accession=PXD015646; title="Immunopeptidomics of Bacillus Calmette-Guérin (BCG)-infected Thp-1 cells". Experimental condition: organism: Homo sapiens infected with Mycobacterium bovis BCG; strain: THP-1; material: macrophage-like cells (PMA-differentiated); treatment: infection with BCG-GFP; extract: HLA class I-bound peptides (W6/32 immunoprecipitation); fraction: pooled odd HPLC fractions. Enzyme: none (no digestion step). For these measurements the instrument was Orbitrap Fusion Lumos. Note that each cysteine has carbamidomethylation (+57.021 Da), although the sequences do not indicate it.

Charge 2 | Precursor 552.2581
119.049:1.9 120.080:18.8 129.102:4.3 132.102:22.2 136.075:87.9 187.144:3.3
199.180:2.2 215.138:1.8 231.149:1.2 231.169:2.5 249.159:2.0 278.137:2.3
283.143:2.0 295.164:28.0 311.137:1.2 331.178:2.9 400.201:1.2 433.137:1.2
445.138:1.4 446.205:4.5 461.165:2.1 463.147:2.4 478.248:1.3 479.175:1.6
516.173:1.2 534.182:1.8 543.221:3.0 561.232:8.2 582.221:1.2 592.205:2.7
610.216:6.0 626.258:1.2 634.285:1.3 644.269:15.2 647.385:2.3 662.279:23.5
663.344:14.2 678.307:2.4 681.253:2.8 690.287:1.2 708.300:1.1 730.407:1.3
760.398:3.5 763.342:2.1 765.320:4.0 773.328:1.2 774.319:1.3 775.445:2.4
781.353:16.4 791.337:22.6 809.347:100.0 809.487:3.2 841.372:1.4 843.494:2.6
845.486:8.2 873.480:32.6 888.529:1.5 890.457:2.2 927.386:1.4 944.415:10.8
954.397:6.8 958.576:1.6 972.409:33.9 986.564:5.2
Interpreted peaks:
132.102: y(1)
295.164: y(2)
773.328: y(6)
331.178: b(3)
446.205: b(4)
561.232: b(5)
662.279: b(6)
809.347: b(7)
972.409: b(8)
543.221: b(5)-H2O
644.269: b(6)-H2O
791.337: b(7)-H2O
954.397: b(8)-H2O
634.285: a(6)
781.353: a(7)
944.415: a(8)
283.143: int(FY-CO)
311.137: int(FY)
433.137: int(AMDD)
463.147: int(MDDT)
479.175: int(DDTF)
120.080: F immonium
136.075: Y immonium
Best hit: KAMDDTFYL
Confidence in the match: confident
Calculated monoisotopic mass: 1102.5005 Da
Error: +1.0 ppm
Share of listed intensity explained: 75%
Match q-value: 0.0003
From protein: Endonuclease G, mitochondrial (ENDOG, Q14249)
Location: 153-161